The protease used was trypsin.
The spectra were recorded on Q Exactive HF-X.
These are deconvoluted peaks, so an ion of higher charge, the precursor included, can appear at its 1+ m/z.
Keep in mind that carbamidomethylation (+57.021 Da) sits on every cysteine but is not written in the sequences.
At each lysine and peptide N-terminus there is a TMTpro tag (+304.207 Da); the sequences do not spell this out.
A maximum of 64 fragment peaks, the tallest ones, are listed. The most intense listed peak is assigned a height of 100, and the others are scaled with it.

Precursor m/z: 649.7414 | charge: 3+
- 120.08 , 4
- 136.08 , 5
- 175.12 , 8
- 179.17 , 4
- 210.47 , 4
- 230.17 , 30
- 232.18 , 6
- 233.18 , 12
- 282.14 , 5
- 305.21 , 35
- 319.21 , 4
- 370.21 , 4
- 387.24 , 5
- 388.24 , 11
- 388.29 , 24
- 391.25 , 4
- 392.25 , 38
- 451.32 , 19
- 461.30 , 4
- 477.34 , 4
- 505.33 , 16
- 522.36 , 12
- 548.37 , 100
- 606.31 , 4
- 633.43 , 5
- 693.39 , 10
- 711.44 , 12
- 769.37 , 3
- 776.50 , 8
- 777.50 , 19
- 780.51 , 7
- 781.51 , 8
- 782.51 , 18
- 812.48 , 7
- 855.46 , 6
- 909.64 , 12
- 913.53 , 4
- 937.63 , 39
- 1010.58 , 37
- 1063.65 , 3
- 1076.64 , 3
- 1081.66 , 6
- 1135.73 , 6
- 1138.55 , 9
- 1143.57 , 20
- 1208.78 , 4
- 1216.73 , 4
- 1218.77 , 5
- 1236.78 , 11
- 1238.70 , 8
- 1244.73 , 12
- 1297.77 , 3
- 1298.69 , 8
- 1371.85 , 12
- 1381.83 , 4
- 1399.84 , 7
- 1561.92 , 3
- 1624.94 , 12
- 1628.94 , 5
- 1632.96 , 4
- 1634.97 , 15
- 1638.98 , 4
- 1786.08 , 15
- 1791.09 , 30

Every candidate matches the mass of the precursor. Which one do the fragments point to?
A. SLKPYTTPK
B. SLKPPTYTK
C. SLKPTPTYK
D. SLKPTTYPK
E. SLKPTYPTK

The answer is D, SLKPTTYPK. Matched b and y ion counts: 8 for A, 6 for B, 8 for C, 12 for D and 8 for E.

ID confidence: 99%
Peak annotations: 451.32: y1, 548.37: y2, 711.44: y3, 812.48: y4, 913.53: y5, 1010.58: y6, 392.25: b1, 505.33: b2, 937.63: b3, 1135.73: b5, 1236.78: b6, 1399.84: b7, 1218.77: b6-H2O, 1381.83: b7-H2O, 477.34: a2, 909.64: a3, 1208.78: a6, 1371.85: a7, 136.08: imm. Y, 305.21: tag ion